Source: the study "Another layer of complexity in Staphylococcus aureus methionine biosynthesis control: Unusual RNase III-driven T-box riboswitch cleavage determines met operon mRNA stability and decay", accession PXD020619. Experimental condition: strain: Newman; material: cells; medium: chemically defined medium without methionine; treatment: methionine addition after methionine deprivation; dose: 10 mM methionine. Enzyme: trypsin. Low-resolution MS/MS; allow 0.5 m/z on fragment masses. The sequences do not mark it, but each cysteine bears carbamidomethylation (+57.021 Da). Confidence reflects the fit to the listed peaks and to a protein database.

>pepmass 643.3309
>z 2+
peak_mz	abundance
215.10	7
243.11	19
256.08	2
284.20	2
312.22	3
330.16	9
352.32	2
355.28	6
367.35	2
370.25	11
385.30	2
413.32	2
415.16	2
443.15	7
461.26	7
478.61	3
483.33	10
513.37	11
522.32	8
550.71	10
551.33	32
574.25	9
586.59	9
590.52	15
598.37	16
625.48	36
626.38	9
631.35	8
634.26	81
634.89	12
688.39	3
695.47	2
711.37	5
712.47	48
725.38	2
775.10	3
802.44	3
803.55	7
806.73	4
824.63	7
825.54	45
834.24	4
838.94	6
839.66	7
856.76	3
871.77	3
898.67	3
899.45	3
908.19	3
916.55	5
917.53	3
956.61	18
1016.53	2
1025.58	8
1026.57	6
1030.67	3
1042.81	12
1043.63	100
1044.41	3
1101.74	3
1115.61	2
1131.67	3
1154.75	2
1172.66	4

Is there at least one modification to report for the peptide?
Yes, a heavy SILAC label on K11.

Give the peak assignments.
y2+: 256.08
y3+: 370.25
y4+: 483.33
y5+: 598.37
y6+: 712.47
y7+: 825.54
y7++: 413.32
y8+: 956.61
y9+: 1043.63
y9++: 522.32
y10+: 1172.66
b2+: 243.11
b3+: 330.16
b4+: 461.26
b5+: 574.25
b6+: 688.39
b7+: 803.55
b8+: 916.55
b9+: 1030.67
b10+: 1131.67
y3-H2O+: 352.32
y6-NH3+: 695.47
y9-H2O+: 1025.58
y9-H2O++: 513.37
y10-H2O+: 1154.75
b3-H2O+: 312.22
b4-H2O+: 443.15
b8-NH3+: 899.45
a2+: 215.10
precursor-H2O++: 634.26
b8+ isotope: 917.53

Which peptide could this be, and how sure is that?
IESMLNDINTK(+8.01)
How sure: very strong, 99%

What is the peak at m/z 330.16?
m/z 330.16, ion b3+, the first 3 residues (IES), charge 1+.

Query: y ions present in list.
y2, y3, y4, y5, y6, y7, y8, y9 and y10.

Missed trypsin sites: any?
It has none.